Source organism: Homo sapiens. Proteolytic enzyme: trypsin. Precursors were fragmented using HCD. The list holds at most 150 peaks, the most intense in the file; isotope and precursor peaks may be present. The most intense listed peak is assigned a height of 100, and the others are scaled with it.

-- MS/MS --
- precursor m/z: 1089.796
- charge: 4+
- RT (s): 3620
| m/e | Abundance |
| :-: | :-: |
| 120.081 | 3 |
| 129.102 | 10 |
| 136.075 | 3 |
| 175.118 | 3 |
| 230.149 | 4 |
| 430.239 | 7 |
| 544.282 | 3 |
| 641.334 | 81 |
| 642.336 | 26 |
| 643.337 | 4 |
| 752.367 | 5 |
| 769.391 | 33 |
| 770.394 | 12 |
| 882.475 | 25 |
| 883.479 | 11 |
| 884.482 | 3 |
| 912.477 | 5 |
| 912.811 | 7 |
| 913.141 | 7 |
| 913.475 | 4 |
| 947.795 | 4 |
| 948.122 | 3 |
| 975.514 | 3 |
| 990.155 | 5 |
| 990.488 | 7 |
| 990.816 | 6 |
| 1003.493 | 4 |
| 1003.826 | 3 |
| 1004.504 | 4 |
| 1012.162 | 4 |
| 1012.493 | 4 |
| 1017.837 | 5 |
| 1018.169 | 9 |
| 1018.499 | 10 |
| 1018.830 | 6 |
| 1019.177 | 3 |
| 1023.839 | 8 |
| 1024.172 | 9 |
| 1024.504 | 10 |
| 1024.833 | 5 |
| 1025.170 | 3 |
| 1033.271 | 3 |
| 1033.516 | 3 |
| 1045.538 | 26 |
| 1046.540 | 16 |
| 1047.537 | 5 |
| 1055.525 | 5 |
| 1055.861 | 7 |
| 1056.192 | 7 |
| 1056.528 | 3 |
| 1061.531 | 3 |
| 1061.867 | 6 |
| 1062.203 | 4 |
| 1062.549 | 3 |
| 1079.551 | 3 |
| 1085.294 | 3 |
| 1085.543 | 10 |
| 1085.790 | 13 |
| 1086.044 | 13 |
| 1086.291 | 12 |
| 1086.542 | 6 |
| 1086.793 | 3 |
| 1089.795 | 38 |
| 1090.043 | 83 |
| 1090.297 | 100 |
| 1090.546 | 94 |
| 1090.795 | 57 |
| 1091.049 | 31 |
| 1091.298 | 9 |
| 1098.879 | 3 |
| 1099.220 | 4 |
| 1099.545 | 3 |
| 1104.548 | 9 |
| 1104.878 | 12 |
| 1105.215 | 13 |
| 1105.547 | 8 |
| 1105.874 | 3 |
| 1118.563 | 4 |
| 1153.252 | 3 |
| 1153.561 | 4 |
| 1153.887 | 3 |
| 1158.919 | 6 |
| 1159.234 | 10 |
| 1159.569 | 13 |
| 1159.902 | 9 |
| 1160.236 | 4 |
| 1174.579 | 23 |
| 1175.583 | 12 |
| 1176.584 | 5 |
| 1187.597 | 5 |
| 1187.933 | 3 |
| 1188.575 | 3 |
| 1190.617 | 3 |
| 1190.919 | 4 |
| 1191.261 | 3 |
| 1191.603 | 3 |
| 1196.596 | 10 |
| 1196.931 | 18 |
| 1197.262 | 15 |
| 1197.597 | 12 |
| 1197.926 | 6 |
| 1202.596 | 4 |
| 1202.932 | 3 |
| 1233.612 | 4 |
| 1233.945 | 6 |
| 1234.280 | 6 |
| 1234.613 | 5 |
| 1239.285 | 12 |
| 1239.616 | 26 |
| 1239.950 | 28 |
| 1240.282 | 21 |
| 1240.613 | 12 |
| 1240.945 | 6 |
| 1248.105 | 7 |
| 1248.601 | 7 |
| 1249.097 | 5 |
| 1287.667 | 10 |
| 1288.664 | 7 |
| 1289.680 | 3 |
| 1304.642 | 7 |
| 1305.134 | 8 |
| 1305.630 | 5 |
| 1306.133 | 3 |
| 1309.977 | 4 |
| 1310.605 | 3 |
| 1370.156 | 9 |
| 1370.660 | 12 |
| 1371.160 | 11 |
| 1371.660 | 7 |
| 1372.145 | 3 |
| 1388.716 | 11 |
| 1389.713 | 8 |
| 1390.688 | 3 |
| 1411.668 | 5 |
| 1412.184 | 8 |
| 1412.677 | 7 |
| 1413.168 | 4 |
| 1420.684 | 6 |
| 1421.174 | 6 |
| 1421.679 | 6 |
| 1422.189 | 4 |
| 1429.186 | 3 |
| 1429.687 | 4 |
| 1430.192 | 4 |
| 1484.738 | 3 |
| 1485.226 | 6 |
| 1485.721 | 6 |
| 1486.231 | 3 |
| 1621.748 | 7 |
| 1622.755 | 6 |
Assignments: 175.118 is y1, 430.239 is y4, 544.282 is y5, 641.334 is y6, 769.391 is y7, 882.475 is y8, 1045.538 is y9, 1174.579 is y10, 1287.667 is y11, 1388.716 is y12, 1061.531 is y18++, 912.477 is y24+++, 1621.748 is b13, 1248.105 is b21++, 1304.642 is b22++, 1370.156 is b23++, 1420.684 is b24++, 1484.738 is b25++, 990.155 is b25+++, 1023.839 is b26+++, 1104.548 is b28+++, 1196.596 is b30+++, 1239.285 is b31+++, 752.367 is y7-NH3, 1411.668 is b24-H2O++, 1085.294 is p-H2O++++, 1085.543 is p-NH3++++, 1089.795 is p++++, 230.149 is int(TK), 120.081 is Imm-F, 136.075 is Imm-Y, 642.336 is y6 iso1, 643.337 is y6 iso2, 770.394 is y7 iso1, 883.479 is y8 iso1, 884.482 is y8 iso2, 912.811 is y24+++ iso1, 913.141 is y24+++ iso2, 913.475 is y24+++ iso3, 990.488 is b25+++ iso1, 990.816 is b25+++ iso2, 1024.172 is b26+++ iso1, 1024.504 is b26+++ iso2, 1024.833 is b26+++ iso3, 1046.540 is y9 iso1, 1047.537 is y9 iso2, 1085.790 is p-NH3++++ iso1, 1086.044 is p-NH3++++ iso2, 1086.291 is p-NH3++++ iso3, 1090.043 is p++++ iso1, 1090.297 is p++++ iso2, 1090.546 is p++++ iso3, 1104.878 is b28+++ iso1, 1105.215 is b28+++ iso2, 1105.547 is b28+++ iso3, 1175.583 is y10 iso1, 1176.584 is y10 iso2, 1196.931 is b30+++ iso1, 1197.262 is b30+++ iso2, 1197.597 is b30+++ iso3, 1239.616 is b31+++ iso1, 1239.950 is b31+++ iso2, 1240.282 is b31+++ iso3, 1248.601 is b21++ iso1, 1249.097 is b21++ iso2, 1288.664 is y11 iso1, 1305.134 is b22++ iso1, 1305.630 is b22++ iso2, 1306.133 is b22++ iso3, 1370.660 is b23++ iso1, 1371.160 is b23++ iso2, 1371.660 is b23++ iso3, 1389.713 is y12 iso1, 1622.755 is b13 iso1
Proposed peptide: LDDDFKEMERKVDVTSRAVMEIMTKTIEYLQPNPASR (99%)
Modified residues: none | Molecular formula: C187H307N51O62S3 | Monoisotopic mass: 4355.1600 Da | Backbone bonds with an ion: 16 of 36 | Source protein: Endophilin-A1 (SH3GL2, Q99962) | Taxon: Homo sapiens